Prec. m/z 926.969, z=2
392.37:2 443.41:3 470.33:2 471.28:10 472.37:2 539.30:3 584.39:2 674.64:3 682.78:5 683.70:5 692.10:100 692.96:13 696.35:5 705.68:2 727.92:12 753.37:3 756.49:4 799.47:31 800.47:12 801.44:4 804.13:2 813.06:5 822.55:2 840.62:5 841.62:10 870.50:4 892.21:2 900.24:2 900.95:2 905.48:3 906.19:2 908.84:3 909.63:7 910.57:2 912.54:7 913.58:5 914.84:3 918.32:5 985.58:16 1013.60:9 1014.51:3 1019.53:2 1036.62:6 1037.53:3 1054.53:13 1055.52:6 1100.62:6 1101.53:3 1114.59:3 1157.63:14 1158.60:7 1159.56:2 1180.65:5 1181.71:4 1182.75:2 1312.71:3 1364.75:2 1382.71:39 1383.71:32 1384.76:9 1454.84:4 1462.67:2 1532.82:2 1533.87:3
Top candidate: LDLEPQGSTLPYFASSK
Assignment confidence: 99%
Modifications: none; Elemental formula: C84H129N19O28; Intensity explained: 67%; Neutral mass: 1851.923 Da; Stretches of unproven order: P5-Q6, P11-Y12, S15-K17
Peak identities: [(392.37, "y4"), (539.30, "y5"), (799.47, "y7"), (912.54, "y8"), (1013.60, "y9"), (1100.62, "y10"), (1157.63, "y11"), (1382.71, "y13"), (692.10, "y13(2+)"), (756.49, "y14(2+)"), (813.06, "y15(2+)"), (870.50, "y16(2+)"), (471.28, "b4"), (696.35, "b6"), (753.37, "b7"), (1054.53, "b10"), (1532.82, "b14"), (1364.75, "y13-H2O"), (822.55, "b8-H2O"), (1036.62, "b10-H2O"), (472.37, "b4+i"), (800.47, "y7+i"), (1014.51, "y9+i"), (1055.52, "b10+i"), (1101.53, "y10+i"), (1158.60, "y11+i"), (1383.71, "y13+i")]

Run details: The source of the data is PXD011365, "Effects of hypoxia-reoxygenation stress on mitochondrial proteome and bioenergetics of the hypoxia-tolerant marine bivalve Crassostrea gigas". Species sampled: Magallana gigas. Sample conditions: material: gill mitochondria; extract: phosphoprotein-enriched mitochondrial proteins. Enzymatic digestion was performed using trypsin. Fragments were measured at unit resolution, so match them within 0.5 m/z.